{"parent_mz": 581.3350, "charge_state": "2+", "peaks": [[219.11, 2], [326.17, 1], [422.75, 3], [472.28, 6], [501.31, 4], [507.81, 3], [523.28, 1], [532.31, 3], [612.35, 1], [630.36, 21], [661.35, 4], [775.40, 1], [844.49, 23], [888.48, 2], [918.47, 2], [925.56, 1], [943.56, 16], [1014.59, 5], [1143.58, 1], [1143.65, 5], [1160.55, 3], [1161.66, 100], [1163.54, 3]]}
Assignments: 1161.66 -> precursor+, 844.49 -> y6+, 630.36 -> y5+, 943.56 -> y7+, 472.28 -> y7++, 1014.59 -> y8+, 501.31 -> y4+, 661.35 -> b5+, 532.31 -> b4+, 422.75 -> y6++, 507.81 -> y8++, 888.48 -> b7+, 219.11 -> b2+, 775.40 -> b6+, 612.35 -> y5-H2O+, 925.56 -> y7-H2O+
Likeliest peptide: FAVK[hydroxyisobutyryl]ENLVR
Est. probability: 0.90
Formula: C53H88N14O15
Backbone bonds with an ion: 7 of 8
Protein match: Glycine dehydrogenase (decarboxylating), mitochondrial (Gldc, Q91W43)
Residues: 339-347
Species: Mus musculus

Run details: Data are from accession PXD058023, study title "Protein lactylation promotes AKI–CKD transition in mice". The sample was obtained from Mus musculus. The sample: material: kidney. The digest was prepared with trypsin. The instrument in this experiment was timsTOF Pro. The software merged each recognised isotope cluster into one peak at charge 1.